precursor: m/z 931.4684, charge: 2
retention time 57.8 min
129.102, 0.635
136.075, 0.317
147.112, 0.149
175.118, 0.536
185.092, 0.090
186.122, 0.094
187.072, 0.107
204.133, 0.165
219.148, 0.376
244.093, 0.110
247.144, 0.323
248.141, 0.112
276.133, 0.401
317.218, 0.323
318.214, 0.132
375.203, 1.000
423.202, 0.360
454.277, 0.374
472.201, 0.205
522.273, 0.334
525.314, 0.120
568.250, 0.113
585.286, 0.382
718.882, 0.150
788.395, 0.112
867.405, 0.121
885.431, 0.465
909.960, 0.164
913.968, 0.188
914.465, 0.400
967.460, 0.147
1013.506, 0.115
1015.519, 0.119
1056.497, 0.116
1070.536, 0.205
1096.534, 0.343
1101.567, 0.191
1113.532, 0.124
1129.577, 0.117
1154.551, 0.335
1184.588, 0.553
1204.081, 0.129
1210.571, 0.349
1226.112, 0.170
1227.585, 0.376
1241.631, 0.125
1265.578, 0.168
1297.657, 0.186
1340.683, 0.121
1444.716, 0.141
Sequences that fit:
1) VFQFINGK(carb)C(cam)EAAHLGK (more likely than not)
Measured neutral mass: 1860.922 Da
Ions assigned:
129.102, 0.635 y1-H2O
136.075, 0.317 n/a
147.112, 0.149 y1
175.118, 0.536 n/a
185.092, 0.090 n/a
186.122, 0.094 y2-H2O
187.072, 0.107 n/a
204.133, 0.165 y2
219.148, 0.376 a2
244.093, 0.110 n/a
247.144, 0.323 b2
248.141, 0.112 internal FQ-CO
276.133, 0.401 internal FQ
317.218, 0.323 y3
318.214, 0.132 n/a
375.203, 1.000 b3
423.202, 0.360 internal FQF
454.277, 0.374 y4
472.201, 0.205 n/a
522.273, 0.334 b4
525.314, 0.120 y5
568.250, 0.113 n/a
585.286, 0.382 n/a
718.882, 0.150 n/a
788.395, 0.112 b7-H2O
867.405, 0.121 y8-H2O
885.431, 0.465 y8
909.960, 0.164 n/a
913.968, 0.188 n/a
914.465, 0.400 n/a
967.460, 0.147 n/a
1013.506, 0.115 n/a
1015.519, 0.119 n/a
1056.497, 0.116 n/a
1070.536, 0.205 n/a
1096.534, 0.343 y10-NH3
1101.567, 0.191 n/a
1113.532, 0.124 y10
1129.577, 0.117 n/a
1154.551, 0.335 n/a
1184.588, 0.553 n/a
1204.081, 0.129 n/a
1210.571, 0.349 y11-NH3
1226.112, 0.170 n/a
1227.585, 0.376 y11
1241.631, 0.125 n/a
1265.578, 0.168 n/a
1297.657, 0.186 n/a
1340.683, 0.121 y12
1444.716, 0.141 n/a

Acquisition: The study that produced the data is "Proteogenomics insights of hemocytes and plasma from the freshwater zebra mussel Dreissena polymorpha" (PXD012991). The specimen is from Dreissena polymorpha. Digested with trypsin. Analysis was carried out on Q Exactive.